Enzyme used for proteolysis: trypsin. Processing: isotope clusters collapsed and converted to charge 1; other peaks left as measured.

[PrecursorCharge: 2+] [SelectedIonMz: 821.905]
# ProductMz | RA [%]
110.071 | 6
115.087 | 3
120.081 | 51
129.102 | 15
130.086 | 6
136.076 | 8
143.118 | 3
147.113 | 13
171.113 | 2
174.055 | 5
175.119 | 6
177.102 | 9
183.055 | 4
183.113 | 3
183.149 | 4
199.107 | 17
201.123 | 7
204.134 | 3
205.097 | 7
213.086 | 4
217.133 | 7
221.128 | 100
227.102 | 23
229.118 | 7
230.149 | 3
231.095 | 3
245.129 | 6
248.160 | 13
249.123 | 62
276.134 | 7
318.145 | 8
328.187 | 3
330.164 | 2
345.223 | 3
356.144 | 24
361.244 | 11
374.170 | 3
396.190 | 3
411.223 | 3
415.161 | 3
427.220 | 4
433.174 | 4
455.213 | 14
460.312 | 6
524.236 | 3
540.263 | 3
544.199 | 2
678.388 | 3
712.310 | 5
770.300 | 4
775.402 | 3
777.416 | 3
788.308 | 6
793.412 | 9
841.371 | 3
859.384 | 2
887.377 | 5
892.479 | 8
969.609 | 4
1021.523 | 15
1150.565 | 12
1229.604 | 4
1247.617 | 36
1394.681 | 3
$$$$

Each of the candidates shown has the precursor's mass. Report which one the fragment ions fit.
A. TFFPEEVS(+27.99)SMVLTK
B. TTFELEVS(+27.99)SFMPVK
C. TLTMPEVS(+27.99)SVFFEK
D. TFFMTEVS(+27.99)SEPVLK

Selected: A, TFFPEEVS(+27.99)SMVLTK. Per candidate, the matched b and y ions number 13 for A, 1 for B, 1 for C and 5 for D.

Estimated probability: 0.85
Other contenders: TFFPEEVSS(+27.99)MVLTK (0.05)
Assigned peaks (top candidate): 221.13: a2, 249.12: b2, 120.08: immonium F, 1247.62: y11, 356.14: int. PEE, 227.10: int. PE, 199.11: int. PE-CO, 129.10: y1-H2O, 1021.52: y9, 455.21: int. PEEV, 248.16: y2, 147.11: y1, 1150.57: y10, 361.24: y3, 793.41: y7, 318.15: int. SMV, 892.48: y8, 229.12: int. EV, 201.12: int. EV-CO, 217.13: int. FP-CO, 130.09: y1-NH3, 460.31: y4, 245.13: int. FP, 433.17: int. VS(+27.99)SM, 1229.60: y11-H2O, 230.15: y2-H2O, 374.17: int. FPE, 1394.68: y12, 678.39: y6, 396.19: b3, 775.40: y7-H2O